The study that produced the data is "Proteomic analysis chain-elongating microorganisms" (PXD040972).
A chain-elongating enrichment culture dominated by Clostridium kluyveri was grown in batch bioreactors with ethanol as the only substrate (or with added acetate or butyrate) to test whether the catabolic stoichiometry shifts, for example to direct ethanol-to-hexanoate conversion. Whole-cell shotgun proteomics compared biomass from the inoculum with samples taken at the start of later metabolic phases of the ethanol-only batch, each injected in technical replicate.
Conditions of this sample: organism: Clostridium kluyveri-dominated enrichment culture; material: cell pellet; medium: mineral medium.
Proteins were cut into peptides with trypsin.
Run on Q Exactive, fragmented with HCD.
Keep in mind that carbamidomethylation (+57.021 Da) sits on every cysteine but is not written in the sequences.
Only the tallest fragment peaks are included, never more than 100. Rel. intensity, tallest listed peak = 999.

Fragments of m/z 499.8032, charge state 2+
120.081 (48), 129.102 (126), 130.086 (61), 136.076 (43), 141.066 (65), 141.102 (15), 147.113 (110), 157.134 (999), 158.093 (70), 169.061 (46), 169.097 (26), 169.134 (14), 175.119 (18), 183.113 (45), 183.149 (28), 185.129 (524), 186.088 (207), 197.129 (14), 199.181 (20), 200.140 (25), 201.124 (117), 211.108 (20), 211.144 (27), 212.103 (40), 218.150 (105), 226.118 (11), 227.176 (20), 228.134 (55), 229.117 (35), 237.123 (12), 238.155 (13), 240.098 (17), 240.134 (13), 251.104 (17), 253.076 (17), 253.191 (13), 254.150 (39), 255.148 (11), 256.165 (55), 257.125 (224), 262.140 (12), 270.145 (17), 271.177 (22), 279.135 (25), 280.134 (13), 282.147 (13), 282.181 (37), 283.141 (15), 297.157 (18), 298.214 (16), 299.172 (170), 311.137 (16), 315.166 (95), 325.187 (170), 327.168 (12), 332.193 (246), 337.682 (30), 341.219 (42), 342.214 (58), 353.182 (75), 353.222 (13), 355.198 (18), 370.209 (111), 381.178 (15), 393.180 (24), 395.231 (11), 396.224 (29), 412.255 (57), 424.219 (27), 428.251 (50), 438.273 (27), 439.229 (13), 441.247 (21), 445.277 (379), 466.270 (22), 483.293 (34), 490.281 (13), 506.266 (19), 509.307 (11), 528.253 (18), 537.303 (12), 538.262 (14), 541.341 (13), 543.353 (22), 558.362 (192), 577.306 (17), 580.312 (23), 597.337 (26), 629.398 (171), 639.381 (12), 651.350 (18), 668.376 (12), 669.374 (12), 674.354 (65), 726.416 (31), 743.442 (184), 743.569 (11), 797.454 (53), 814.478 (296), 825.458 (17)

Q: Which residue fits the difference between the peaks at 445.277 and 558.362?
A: Subtraction gives 113.085, which matches the residue mass of leucine or isoleucine (L/I) (113.084).

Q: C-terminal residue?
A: K, that is, lysine.

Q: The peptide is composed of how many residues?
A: Peptide length = 10 residues.

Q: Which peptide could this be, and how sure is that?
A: ALANAILNAK (0.99)

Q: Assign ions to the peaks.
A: 157.134 is a2, 185.129 is b2, 445.277 is y4, 814.478 is y8, 332.193 is y3, 257.125 is internal ANA, 186.088 is internal AN, 558.362 is y5, 743.442 is y7, 629.398 is y6, 299.172 is internal LAN, 129.102 is y1-H2O, 201.124 is y2-NH3, 370.209 is b4, 147.113 is y1, 218.150 is y2, 315.166 is y3-NH3, 353.182 is b4-NH3, 158.093 is internal AN-CO, 130.086 is y1-NH3, 342.214 is a4, 412.255 is internal NAIL, 228.134 is internal LN, 256.165 is b3, 797.454 is y8-NH3, 428.251 is y4-NH3, 341.219 is internal ILN, 726.416 is y7-NH3, 424.219 is b5-NH3, 200.140 is y2-H2O, 441.247 is b5, 227.176 is internal IL, 199.181 is internal IL-CO, 298.214 is internal AIL, 238.155 is b3-H2O, 537.303 is b6-NH3

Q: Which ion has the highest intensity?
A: Peak at m/z 157.134, assigned a2: the first 2 residues (AL), charge 1+, minus CO.